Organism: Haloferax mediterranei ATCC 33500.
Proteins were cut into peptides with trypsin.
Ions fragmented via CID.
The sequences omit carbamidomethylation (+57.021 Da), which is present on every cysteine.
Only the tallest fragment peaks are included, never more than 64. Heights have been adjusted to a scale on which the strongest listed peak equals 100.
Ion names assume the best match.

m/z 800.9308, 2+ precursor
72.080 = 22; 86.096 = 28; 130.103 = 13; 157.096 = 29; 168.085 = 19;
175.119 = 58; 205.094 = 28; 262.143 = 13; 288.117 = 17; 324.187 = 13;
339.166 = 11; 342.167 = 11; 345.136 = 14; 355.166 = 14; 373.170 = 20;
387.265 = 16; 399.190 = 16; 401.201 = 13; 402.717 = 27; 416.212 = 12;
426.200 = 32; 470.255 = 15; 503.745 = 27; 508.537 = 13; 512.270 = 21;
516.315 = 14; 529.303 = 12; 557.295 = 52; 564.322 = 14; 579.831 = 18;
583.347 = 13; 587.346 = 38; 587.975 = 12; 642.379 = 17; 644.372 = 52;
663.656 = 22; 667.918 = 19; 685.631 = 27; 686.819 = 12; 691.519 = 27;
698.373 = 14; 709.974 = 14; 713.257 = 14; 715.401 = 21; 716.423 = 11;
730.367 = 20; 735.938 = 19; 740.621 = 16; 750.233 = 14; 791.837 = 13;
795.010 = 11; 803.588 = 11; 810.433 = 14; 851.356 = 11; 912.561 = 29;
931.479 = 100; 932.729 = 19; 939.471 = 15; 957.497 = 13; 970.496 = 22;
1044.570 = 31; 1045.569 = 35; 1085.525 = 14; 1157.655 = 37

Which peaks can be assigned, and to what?
175.12 is y1 | 387.27 is y3 | 516.32 is y4 | 587.35 is y5 | 644.37 is y6 | 715.40 is y7 | 931.48 is y9 | 1044.57 is y10 | 1157.66 is y11 | 157.10 is b2 | 373.17 is b4 | 557.30 is b6 | 957.50 is b10 | 698.37 is y7-NH3 | 355.17 is b4-H2O | 426.20 is b5-H2O | 939.47 is b10-H2O | 288.12 is int. TDA | 401.20 is int. TDAL | 72.08 is Imm-V | 86.10 is Imm-L/I | 1045.57 is y10 M+1

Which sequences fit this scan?
1. GVTDALLESAGAEVIR (99%)